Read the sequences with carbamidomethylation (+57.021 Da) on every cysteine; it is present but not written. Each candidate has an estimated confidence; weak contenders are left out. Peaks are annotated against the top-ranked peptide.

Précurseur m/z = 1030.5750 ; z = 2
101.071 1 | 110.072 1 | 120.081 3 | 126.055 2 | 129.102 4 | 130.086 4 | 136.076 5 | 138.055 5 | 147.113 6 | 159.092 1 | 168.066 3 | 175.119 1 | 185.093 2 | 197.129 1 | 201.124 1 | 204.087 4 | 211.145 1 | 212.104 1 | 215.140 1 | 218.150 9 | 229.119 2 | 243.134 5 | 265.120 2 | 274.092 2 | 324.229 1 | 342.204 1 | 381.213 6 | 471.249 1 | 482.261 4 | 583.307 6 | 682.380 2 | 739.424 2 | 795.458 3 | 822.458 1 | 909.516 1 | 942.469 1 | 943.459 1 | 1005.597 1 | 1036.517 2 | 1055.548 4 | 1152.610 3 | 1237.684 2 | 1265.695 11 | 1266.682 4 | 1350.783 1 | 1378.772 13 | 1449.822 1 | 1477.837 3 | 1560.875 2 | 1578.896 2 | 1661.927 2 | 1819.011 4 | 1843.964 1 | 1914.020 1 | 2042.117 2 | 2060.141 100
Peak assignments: {"147.113": "y1 +K", "218.150": "y2 +A", "381.213": "y3 +Y", "482.261": "y4 +T", "583.307": "y5 +T", "682.380": "y6 +V", "795.458": "y7 +I", "1005.597": "y9 +PI", "909.516": "y15(2+)", "243.134": "b2 +LE", "342.204": "b3 +V", "471.249": "b4 +E", "942.469": "b7 +WER", "1055.548": "b8 +L", "1152.610": "b9 +P", "1265.695": "b10 +I", "1378.772": "b11 +I", "1477.837": "b12 +V", "739.424": "b12(2+)", "1578.896": "b13 +T", "1914.020": "b16 +TYA", "129.102": "y1-18", "130.086": "y1-17", "201.124": "y2-17", "1560.875": "b13-18", "1661.927": "b14-18", "215.140": "a2", "1350.783": "a11", "2060.141": "precursor", "211.145": "int. LP", "229.119": "int. EV", "265.120": "int. TY", "324.229": "int. LPI", "136.076": "Imm-Y", "159.092": "Imm-W"}
Shortlist:
  LEVEWERLPIIVTTYAK | firm
Elemental formula: C97H154N22O27 | Monoisotopic mass: 2059.1354 Da | Error: +0.0 ppm | Bonds covered: 13 of 16 | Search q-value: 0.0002 | Order not fixed by the main ion series: L1-E2, W5-R7

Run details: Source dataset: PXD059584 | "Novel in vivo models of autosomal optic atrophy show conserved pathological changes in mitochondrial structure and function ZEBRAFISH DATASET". The sample was taken from Danio rerio. Sample conditions: material: larval heads. Proteolysis: trypsin. For these measurements the instrument was Q Exactive. Peaks come from MaxQuant's processed lists, in which most multiply charged fragments are given as 1+.